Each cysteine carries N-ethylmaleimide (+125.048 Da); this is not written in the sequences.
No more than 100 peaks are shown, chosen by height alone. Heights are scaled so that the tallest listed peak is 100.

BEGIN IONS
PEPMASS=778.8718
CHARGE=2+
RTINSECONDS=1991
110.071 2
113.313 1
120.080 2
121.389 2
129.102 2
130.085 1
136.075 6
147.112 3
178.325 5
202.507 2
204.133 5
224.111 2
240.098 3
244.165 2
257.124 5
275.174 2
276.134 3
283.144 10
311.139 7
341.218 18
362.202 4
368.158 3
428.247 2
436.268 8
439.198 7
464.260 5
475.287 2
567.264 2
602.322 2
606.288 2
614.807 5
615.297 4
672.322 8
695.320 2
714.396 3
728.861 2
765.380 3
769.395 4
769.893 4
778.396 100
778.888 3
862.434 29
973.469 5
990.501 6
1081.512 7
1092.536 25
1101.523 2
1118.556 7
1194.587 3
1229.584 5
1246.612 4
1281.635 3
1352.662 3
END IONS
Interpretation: YFQQQPYSSSPPK
Confidence in the match: very strong
PTMs: none; Formula: C72H101N17O22; Error: -1.1 ppm; Intensity explained: 41%; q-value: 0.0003; Neutral mass: 1555.729 Da
Annotated peaks: 120.080 = imm. F; 129.102 = y1-H2O; 130.085 = y1-NH3; 136.075 = imm. Y; 147.112 = y1; 244.165 = y2; 257.124 = internal QQ; 276.134 = internal FQ; 283.144 = a2; 311.139 = b2; 341.218 = y3; 428.247 = y4; 439.198 = b3; 567.264 = b4; 602.322 = y6; 614.807 = y11-H2O²⁺; 615.297 = y11-NH3²⁺; 695.320 = b5; 765.380 = y7; 862.434 = y8; 973.469 = y9-NH3; 990.501 = y9; 1101.523 = y10-NH3; 1118.556 = y10; 1229.584 = y11-NH3; 1246.612 = y11

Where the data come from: The study's record names Yarrowia lipolytica and Rhodotorula toruloides. Cryomilled cells lysed in SDS, reduced, NEM-alkylated, methanol-chloroform precipitated, UPS2 spiked, LysC/trypsin digested, medium-pH reverse-phase fractionated into 24 fractions; label-free DDA on nLC-1200 with Orbitrap Fusion Lumos, 90-min gradient. The sample: strain: IFO0880; material: cells; method: label-free data-dependent acquisition, Orbitrap Fusion Lumos. Digestion was done with trypsin. These are HCD spectra.